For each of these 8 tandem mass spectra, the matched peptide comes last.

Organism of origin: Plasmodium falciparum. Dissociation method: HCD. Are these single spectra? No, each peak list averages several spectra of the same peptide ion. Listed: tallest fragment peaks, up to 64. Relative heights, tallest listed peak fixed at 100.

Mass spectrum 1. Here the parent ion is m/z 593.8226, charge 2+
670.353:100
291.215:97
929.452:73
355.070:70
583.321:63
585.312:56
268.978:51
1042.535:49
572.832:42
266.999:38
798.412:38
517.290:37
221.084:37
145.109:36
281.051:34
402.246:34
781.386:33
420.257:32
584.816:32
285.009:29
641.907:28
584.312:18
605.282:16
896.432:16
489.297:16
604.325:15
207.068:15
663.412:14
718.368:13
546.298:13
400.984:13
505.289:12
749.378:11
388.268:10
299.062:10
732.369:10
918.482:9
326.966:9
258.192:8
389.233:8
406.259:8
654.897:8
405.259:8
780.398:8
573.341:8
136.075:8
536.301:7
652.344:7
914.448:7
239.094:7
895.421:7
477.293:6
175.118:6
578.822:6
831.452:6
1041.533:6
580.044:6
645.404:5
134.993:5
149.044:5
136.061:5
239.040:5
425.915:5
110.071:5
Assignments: 670.353 = y4, 291.215 = y1, 929.452 = y6, 583.321 = y3, 585.312 = precursor-NH3 2+, 798.412 = y5, 517.290 = b3, 145.109 = whole tag, 402.246 = y2-H2O, 781.386 = y5-NH3, 420.257 = y2, 584.816 = precursor-H2O 2+, 896.432 = b6, 489.297 = a3, 604.325 = b4, 749.378 = b5-H2O, 258.192 = b1, 389.233 = b2, 780.398 = y5-H2O, 136.075 = Y immonium, 652.344 = y4-H2O
Top candidate: (itraq4)-LMQSYEK(itraq4) - very strong, 99%
Calculated monoisotopic mass: 1185.6307 Da
Matched intensity: 52%

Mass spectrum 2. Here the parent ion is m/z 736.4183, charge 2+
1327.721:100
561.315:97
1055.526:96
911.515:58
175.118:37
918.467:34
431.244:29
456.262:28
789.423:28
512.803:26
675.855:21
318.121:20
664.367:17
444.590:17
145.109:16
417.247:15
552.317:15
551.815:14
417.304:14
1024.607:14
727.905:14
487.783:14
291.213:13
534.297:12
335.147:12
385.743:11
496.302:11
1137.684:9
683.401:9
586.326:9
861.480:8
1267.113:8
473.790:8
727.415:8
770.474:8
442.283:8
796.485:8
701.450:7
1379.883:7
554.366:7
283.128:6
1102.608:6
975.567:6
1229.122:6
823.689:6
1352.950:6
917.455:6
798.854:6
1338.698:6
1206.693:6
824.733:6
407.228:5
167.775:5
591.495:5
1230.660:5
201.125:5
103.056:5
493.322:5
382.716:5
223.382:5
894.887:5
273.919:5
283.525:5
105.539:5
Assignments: 561.315 = y4, 1055.526 = y8, 911.515 = b5, 175.118 = y1, 918.467 = y7, 456.262 = b5 2+, 789.423 = y6, 512.803 = b6 2+, 318.121 = y2-NH3, 145.109 = whole tag, 417.304 = b1, 1024.607 = b6, 727.905 = precursor-NH3 2+, 335.147 = y2, 1137.684 = b7, 683.401 = b3, 727.415 = precursor-H2O 2+, 796.485 = b4, 554.366 = b2
Top candidate: (itraq4)-K(itraq4)HELDLIC(cam)R - very strong, 99%
Calculated monoisotopic mass: 1470.8221 Da
Matched intensity: 53%

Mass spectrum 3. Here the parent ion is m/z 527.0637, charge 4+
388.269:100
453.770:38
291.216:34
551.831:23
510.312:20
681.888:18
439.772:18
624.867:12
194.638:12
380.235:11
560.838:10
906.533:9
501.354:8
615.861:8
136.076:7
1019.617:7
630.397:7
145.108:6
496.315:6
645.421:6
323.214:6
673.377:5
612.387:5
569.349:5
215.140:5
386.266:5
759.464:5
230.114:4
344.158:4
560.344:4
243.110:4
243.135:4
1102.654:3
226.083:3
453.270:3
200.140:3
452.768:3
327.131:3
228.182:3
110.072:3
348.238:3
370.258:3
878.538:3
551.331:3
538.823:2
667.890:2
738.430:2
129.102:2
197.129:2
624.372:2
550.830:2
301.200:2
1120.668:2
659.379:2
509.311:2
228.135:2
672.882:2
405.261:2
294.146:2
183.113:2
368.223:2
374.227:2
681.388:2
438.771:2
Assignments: 388.269 = y2, 453.770 = b5 2+, 291.216 = y1, 551.831 = b7-H2O 2+, 510.312 = b6 2+, 681.888 = b9 2+, 624.867 = b8 2+, 194.638 = y2 2+, 380.235 = b4 2+, 560.838 = b7 2+, 906.533 = b5, 501.354 = y3, 615.861 = b8-H2O 2+, 1019.617 = b6, 630.397 = y4, 145.108 = whole tag, 645.421 = b3, 323.214 = b3 2+, 673.377 = b9-NH3 2+, 612.387 = y4-H2O, 215.140 = LT internal, 759.464 = b4, 230.114 = TQ internal, 344.158 = TQN internal, 243.110 = QN internal, 243.135 = IE internal, 1102.654 = b7-H2O, 453.270 = IEIP internal, 200.140 = NI-CO internal, 370.258 = y2-H2O, 878.538 = a5, 738.430 = b10 2+, 197.129 = LT-H2O internal, 1120.668 = b7, 228.135 = NI internal, 672.882 = b9-H2O 2+
Top candidate: (itraq4)-K(itraq4)LDNFLTQNIEIPK(itraq4) - very strong, 99%
Calculated monoisotopic mass: 2104.2258 Da
Matched intensity: 80%

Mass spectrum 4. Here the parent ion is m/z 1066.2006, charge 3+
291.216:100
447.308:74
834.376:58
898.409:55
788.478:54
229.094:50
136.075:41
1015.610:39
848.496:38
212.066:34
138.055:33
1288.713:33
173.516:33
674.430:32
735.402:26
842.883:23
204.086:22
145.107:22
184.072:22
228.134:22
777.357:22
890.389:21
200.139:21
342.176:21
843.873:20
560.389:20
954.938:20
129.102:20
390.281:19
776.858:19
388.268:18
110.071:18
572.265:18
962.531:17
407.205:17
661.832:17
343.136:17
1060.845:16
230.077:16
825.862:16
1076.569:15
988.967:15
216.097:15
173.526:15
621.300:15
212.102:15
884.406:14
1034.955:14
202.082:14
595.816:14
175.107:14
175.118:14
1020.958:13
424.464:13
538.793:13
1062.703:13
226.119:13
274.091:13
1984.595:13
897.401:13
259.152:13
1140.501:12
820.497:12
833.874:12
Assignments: 291.216 = y1, 447.308 = y3, 834.376 = b13 2+, 898.409 = b14 2+, 788.478 = y6, 229.094 = NN internal, 1015.610 = y8, 848.496 = b5, 1288.713 = y10, 674.430 = y5, 735.402 = b4, 145.107 = whole tag, 228.134 = IN internal, 777.357 = b12 2+ isotope, 200.139 = IN-CO internal, 342.176 = INN internal, 560.389 = y4, 954.938 = b15 2+, 390.281 = y2, 776.858 = b12 2+, 962.531 = b6, 343.136 = NNGG internal, 825.862 = b13-NH3 2+, 1076.569 = b7, 1034.955 = b16 2+, 595.816 = b9 2+, 538.793 = b7 2+, 820.497 = a5
Top candidate: (itraq4)-K(itraq4)SC(cam)AINNGGC(cam)SDDQIC(cam)ININNIGVK(itraq4) - very strong, 99%
Calculated monoisotopic mass: 3195.5800 Da
Matched intensity: 57%

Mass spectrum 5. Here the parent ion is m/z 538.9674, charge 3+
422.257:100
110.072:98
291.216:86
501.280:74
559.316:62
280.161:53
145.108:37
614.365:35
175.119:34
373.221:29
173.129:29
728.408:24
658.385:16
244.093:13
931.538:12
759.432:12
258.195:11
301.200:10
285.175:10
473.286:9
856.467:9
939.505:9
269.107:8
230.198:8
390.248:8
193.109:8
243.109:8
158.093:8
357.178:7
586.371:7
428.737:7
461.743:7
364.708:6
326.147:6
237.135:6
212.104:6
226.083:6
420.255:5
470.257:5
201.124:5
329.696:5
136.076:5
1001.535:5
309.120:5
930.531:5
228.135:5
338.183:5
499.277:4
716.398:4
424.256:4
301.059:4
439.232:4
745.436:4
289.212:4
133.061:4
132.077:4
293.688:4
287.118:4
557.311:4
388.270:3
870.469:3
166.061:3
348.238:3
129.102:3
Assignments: 422.257 = y2, 110.072 = H immonium, 291.216 = y1, 501.280 = b3, 559.316 = y3, 280.161 = y3 2+, 145.108 = whole tag, 614.365 = b4, 373.221 = b2, 173.129 = TV-CO internal, 728.408 = b5, 658.385 = y4, 244.093 = DQ internal, 759.432 = y5, 258.195 = b1, 473.286 = a3, 856.467 = b6, 939.505 = b7-H2O, 269.107 = HM internal, 230.198 = a1, 243.109 = NQ internal, 357.178 = DQI internal, 586.371 = a4, 237.135 = VH internal, 201.124 = TV internal, 329.696 = y4 2+, 1001.535 = y7, 228.135 = IN internal, 338.183 = TVH internal, 870.469 = y6-NH3
Top candidate: (itraq4)-IDQINQTVHMK(itraq4) - very strong, 99%
Calculated monoisotopic mass: 1613.8803 Da
Matched intensity: 79%

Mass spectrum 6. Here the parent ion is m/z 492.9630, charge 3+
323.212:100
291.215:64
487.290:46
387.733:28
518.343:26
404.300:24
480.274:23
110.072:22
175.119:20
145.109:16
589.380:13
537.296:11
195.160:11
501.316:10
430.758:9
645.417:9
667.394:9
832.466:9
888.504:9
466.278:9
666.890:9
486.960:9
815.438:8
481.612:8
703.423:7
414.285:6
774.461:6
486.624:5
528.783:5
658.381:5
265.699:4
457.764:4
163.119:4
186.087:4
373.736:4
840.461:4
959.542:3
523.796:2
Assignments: 323.212 = b3 2+, 291.215 = y1, 487.290 = precursor-NH3 3+, 387.733 = b4 2+, 518.343 = y3, 404.300 = y2, 480.274 = b6 2+, 145.109 = whole tag, 589.380 = y4, 537.296 = b7 2+, 501.316 = y3-NH3, 645.417 = b3, 832.466 = y6, 888.504 = b5, 486.960 = precursor-H2O 3+, 815.438 = y6-NH3, 703.423 = y5, 774.461 = b4, 528.783 = b7-NH3 2+, 265.699 = b2 2+, 186.087 = NA internal, 959.542 = b6
Top candidate: (itraq4)-K(itraq4)LDENANIK(itraq4) - very strong, 99%
Calculated monoisotopic mass: 1475.8673 Da
Matched intensity: 77%

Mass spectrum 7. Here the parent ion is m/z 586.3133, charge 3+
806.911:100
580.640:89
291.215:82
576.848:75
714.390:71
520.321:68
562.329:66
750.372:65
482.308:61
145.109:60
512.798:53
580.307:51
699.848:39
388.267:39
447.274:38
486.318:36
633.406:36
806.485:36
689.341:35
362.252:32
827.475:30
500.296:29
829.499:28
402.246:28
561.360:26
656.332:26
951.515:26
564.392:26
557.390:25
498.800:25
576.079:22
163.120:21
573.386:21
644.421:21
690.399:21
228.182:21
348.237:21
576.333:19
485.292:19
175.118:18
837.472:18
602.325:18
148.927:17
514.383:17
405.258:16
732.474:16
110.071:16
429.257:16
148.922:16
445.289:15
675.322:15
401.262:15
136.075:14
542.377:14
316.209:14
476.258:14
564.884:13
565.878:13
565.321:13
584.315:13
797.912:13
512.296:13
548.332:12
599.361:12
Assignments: 580.640 = precursor-NH3 3+, 750.372 = y11 2+, 145.109 = whole tag, 580.307 = precursor-H2O 3+, 699.848 = y10 2+, 561.360 = y3, 656.332 = y9 2+, 951.515 = y6, 690.399 = y4, 175.118 = y1, 837.472 = y5, 675.322 = b5-H2O, 476.258 = y6 2+
Top candidate: (itraq4)-LTSSC(cam)INFENK(itraq4)R - very strong, 99%
Calculated monoisotopic mass: 1755.9181 Da
Matched intensity: 24%

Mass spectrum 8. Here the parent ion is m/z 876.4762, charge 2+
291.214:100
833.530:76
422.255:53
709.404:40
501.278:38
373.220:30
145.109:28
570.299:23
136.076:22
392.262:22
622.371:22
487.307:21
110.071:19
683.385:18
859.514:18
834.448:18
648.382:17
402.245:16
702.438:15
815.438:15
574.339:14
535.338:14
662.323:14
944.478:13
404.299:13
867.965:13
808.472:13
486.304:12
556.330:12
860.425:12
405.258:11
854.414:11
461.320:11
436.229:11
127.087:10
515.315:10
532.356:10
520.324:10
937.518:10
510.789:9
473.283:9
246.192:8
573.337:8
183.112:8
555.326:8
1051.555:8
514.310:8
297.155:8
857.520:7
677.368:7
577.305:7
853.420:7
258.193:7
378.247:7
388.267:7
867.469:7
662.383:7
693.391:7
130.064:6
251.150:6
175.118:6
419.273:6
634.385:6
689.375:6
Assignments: 291.214 = y1, 422.255 = y2, 709.404 = y5, 501.278 = b3, 145.109 = whole tag, 570.299 = b4-H2O, 622.371 = y4, 683.385 = b5-H2O, 815.438 = b6, 535.338 = y3, 944.478 = b7, 867.965 = precursor-NH3 2+, 808.472 = y6, 937.518 = y7, 473.283 = a3, 1051.555 = y8, 258.193 = b1, 867.469 = precursor-H2O 2+
Top candidate: (itraq4)-LNESLNEVSSIMK(itraq4) - very strong, 99%
Calculated monoisotopic mass: 1750.9379 Da
Matched intensity: 42%